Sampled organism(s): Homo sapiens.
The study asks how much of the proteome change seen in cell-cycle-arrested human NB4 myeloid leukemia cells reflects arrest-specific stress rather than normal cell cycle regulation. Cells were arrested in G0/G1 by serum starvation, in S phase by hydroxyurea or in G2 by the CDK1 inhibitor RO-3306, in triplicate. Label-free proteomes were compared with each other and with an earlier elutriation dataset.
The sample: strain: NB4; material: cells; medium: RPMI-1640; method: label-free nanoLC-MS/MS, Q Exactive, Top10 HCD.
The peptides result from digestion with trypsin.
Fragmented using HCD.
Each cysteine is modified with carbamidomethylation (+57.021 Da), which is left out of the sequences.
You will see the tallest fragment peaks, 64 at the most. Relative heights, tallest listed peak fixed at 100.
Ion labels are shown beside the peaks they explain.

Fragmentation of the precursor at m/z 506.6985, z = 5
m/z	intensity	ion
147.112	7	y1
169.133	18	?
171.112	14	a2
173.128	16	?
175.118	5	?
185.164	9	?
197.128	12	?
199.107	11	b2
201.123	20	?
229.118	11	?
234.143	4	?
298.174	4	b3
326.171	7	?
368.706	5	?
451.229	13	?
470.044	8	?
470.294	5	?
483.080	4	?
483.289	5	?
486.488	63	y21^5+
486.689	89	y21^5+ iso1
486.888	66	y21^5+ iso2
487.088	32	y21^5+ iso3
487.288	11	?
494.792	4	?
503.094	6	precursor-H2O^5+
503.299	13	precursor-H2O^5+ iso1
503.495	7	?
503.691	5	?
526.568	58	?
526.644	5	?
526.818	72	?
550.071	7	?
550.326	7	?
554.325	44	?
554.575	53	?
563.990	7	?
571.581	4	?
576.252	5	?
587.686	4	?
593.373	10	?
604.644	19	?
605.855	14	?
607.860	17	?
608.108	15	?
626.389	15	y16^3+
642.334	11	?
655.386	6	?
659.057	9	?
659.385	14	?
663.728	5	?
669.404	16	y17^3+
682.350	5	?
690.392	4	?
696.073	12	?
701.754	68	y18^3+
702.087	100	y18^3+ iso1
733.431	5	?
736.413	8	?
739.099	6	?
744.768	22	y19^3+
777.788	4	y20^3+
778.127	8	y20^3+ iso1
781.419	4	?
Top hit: TPVEPEVAIHRIRITLTSRNVK (prob. 90%)
Error: +0.4 ppm | Intensity explained: 47% | Cleavages seen: 7 of 21 | Source protein: Small ribosomal subunit protein uS10 (RPS20, P60866) | Position in protein: 9-30 | Protein's organism: Homo sapiens | Neutral mass: 2528.456 Da | Order taken from the database: V7-V21